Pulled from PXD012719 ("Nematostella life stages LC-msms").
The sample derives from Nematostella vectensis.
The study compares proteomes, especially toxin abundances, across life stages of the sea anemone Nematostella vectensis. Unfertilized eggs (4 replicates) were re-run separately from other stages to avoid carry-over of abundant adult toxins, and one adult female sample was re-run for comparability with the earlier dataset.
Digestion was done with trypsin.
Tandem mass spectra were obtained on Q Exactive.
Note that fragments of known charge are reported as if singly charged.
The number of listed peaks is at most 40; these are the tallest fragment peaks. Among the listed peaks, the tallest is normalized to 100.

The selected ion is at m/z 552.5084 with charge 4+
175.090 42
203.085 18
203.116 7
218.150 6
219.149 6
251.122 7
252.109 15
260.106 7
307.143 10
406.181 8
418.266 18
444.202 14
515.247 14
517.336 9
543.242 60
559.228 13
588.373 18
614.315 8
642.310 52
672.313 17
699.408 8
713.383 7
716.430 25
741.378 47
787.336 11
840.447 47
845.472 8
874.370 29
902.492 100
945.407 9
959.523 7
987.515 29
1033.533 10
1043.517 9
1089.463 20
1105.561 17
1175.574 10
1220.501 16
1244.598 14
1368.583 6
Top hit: HNPGHVVVFMGSASDIDHC[Carbamidomethyl]K
Probability: 99%
Chemical formula: C94H143N29O29S2
Precursor mass error: -0.1 ppm
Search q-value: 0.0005
From protein: PurE domain-containing protein (NEMVEDRAFT_v1g142804, A7T273)
Precursor neutral mass: 2206.004 Da
Peaks accounted for:
307.143  y2
444.202  y3
559.228  y4
672.313  y5
787.336  y6
874.370  y7
945.407  y8
1089.463  y10
1220.501  y11
252.109  b2
406.181  b4
543.242  b5
642.310  b6
741.378  b7
840.447  b8
987.515  b9
1175.574  b11
1244.598  b12-H2O
515.247  a5
614.315  a6
713.383  a7
959.523  a9